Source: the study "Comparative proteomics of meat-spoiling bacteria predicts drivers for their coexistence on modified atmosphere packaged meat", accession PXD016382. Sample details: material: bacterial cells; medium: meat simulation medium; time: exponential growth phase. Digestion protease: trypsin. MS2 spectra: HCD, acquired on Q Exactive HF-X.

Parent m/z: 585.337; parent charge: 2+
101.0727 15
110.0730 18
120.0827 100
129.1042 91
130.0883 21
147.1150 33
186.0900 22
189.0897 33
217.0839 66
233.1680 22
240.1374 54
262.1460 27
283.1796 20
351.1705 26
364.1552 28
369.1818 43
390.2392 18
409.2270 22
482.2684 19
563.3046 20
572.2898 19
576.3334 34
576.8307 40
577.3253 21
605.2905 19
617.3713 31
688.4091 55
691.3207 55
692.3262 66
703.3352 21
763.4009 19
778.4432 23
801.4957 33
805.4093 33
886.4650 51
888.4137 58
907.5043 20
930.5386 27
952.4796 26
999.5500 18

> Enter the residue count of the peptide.
10 residues long.

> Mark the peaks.
- 147.1150: y_1
- 262.1460: y_2
- 390.2392: y_3
- 617.3713: y_5
- 688.4091: y_6
- 801.4957: y_7
- 930.5386: y_8
- 240.1374: b_2
- 369.1818: b_3
- 482.2684: b_4
- 129.1042: y_1-H2O
- 130.0883: y_1-NH3
- 351.1705: b_3-H2O
- 576.3334: prec-H2O(2+)
- 576.8307: prec-NH3(2+)
- 101.0727: Imm-Q

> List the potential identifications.
[Gln->pyro-Glu]-QKELANLKDK (prob. 99%)

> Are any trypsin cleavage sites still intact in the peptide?
2 missed: after K2 and K8.